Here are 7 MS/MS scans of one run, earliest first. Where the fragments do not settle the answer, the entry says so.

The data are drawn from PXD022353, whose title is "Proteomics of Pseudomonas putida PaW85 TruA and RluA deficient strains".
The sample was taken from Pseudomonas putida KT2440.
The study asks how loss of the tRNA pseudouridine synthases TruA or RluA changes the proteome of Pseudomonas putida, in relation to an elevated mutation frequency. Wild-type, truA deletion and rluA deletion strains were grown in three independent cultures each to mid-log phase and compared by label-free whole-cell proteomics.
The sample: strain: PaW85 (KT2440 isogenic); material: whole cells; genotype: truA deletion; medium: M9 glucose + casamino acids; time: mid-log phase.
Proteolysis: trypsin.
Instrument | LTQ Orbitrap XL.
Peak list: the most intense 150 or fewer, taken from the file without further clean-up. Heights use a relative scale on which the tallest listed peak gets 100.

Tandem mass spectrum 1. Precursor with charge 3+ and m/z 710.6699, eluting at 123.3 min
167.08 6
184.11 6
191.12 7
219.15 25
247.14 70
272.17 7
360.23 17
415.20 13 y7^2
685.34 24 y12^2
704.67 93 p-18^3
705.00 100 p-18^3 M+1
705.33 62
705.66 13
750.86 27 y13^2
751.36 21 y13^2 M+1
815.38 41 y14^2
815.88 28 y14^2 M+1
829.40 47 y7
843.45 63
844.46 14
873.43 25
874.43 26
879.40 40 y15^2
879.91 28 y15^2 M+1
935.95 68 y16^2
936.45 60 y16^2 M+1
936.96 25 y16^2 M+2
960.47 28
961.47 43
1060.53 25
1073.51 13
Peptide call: QMLQEMGREPTPEELGER, probability 90%
Molecular formula: C87H144N26O32S2
Theoretical neutral mass: 2128.9881 Da
Bond coverage: 6 of 17
Order not fixed by the main ion series: Q1-M2, G7-T11, P12-R18
Likely interfering peptide: VFIVSPADGATVDK (2+), giving b2 247.14, b3 360.23, y7 705.33, y9 873.43, y10 960.47

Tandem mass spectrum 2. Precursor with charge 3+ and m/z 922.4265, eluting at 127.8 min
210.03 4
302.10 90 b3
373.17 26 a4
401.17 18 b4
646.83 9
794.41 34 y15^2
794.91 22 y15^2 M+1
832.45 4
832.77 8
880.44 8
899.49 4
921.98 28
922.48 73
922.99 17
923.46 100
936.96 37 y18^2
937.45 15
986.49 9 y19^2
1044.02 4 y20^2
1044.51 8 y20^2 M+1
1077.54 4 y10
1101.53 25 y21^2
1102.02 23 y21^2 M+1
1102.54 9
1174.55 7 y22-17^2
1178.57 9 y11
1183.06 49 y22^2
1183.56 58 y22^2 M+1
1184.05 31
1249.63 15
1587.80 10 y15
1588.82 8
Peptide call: ADDVYDDVNGNPQALTGEAFKSHSSK, probability 90%
Molecular formula: C117H177N33O45
Theoretical neutral mass: 2764.2576 Da
Bond coverage: 9 of 25
Order not fixed by the main ion series: A1-D3, N9-N11, P12-L15, G17-K26

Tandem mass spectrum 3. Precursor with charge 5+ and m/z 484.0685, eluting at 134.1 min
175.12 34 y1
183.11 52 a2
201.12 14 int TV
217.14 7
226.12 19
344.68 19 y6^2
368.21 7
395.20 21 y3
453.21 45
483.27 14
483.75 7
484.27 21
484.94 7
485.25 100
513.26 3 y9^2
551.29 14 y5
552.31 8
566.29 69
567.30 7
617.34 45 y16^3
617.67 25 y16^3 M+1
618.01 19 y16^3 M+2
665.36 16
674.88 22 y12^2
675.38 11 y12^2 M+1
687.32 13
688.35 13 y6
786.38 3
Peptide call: (pyro)-QVIDKPFEKPLLHTVHGVGYR, probability 90%
Molecular formula: C113H174N30O29
Theoretical neutral mass: 2415.3063 Da
Bond coverage: 7 of 20
Order not fixed by the main ion series: Q1-K5, P6-K9, P10-L12, H13-V15, G17-V18, G19-Y20

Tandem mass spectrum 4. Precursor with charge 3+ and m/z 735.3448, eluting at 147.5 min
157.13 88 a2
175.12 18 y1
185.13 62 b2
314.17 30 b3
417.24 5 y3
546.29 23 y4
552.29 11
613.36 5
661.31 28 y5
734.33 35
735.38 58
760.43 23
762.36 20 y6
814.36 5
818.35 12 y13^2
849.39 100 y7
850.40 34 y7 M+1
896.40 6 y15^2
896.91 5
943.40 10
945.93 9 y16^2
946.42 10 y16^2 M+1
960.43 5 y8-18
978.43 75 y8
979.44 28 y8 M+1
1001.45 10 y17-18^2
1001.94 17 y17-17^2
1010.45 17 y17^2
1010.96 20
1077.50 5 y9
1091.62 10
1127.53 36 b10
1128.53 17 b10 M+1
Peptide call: ALEVGVHC(cam)FNVESTDELER, probability 99%
Molecular formula: C93H146N26O34S
Theoretical neutral mass: 2203.0215 Da
Bond coverage: 12 of 18
Order not fixed by the main ion series: A1-L2, G5-V6, H7-N10, L17-E18

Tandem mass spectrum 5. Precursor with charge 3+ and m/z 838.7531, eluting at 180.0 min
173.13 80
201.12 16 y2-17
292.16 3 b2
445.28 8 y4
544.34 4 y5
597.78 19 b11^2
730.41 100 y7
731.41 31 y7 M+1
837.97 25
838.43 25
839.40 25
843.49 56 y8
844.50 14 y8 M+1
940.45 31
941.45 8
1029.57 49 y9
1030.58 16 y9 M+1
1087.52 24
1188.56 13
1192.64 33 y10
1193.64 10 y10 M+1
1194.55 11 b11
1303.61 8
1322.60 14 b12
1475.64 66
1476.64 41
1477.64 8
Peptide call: KYPNSQYAGNAQYWLGEVNLAK, probability 90%
Molecular formula: C115H168N30O34
Theoretical neutral mass: 2513.2339 Da
Bond coverage: 8 of 21
Order not fixed by the main ion series: K1-Y2, P3-A11, G16-E17, N19-K22

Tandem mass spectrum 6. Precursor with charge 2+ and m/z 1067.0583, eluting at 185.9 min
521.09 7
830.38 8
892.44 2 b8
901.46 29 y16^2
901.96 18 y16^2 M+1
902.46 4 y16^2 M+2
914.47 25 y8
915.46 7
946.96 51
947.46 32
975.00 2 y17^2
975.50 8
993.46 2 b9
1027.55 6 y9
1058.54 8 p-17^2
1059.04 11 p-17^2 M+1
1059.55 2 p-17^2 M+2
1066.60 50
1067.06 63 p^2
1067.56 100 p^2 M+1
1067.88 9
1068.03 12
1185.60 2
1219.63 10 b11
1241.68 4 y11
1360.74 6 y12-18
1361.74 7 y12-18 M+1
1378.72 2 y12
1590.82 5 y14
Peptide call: ALFPNPDHTLLPGMFVHAR, probability 45%; else AIFPNPDHTLLPGMFVHAR, probability 45%

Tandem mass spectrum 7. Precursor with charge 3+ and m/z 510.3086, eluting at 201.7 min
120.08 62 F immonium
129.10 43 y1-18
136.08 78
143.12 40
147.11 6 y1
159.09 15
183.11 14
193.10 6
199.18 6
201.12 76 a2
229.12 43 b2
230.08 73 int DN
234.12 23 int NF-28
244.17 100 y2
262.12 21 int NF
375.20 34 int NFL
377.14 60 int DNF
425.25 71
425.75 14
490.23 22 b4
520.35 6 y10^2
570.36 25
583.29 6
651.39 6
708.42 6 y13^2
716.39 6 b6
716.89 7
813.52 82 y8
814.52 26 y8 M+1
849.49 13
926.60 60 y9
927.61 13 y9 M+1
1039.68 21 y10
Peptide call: IDNFLITALKGVPK, probability 99%
Molecular formula: C72H121N17O19
Theoretical neutral mass: 1527.9025 Da
Bond coverage: 7 of 13
Order not fixed by the main ion series: N3-F4, T7-V12